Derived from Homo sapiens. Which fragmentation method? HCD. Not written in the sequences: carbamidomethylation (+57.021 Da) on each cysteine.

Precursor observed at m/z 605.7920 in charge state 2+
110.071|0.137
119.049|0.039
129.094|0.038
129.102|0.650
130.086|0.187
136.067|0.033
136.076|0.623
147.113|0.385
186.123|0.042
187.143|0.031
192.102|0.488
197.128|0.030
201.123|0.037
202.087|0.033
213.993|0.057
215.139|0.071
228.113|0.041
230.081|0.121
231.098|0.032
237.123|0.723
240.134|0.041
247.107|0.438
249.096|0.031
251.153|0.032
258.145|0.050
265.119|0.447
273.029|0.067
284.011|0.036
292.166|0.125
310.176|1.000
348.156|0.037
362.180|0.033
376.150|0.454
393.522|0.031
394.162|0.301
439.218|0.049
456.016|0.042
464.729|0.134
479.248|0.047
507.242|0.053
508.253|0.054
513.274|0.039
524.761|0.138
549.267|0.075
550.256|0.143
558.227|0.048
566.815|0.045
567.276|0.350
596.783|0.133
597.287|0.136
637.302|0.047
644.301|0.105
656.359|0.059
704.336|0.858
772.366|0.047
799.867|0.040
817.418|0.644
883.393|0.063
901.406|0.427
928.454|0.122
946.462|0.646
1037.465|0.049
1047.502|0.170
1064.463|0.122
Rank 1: YTEIHQEYK (prob. 99%)
Modified residues: none
Molecular formula: C55H79N13O18
Calculated monoisotopic mass: 1209.5666 Da
Precursor error: +2.3 ppm
Bonds covered: 8 of 8
Protein match: Cilia- and flagella-associated protein 36 (CFAP36, Q96G28)
Measured neutral mass: 1209.569 Da
Order taken from the database: none
Marked peaks:
147.113  y1 +K
310.176  y2 +Y
439.218  y3 +E
567.276  y4 +Q
704.336  y5 +H
817.418  y6 +I
946.462  y7 +E
1047.502  y8 +T
265.119  b2 +YT
394.162  b3 +E
507.242  b4 +I
644.301  b5 +H
772.366  b6 +Q
901.406  b7 +E
1064.463  b8 +Y
129.102  y1-18
130.086  y1-17
292.166  y2-18
549.267  y4-18
550.256  y4-17
928.454  y7-18
464.729  y7-18(2+)
247.107  b2-18
376.150  b3-18
883.393  b7-18
237.123  a2
479.248  a4
596.783  precursor-18(2+)
231.098  int(TE)
508.253  int(EIHQ)
558.227  int(HQEY)
110.071  imm. H
136.076  imm. Y
597.287  precursor-18(2+)+i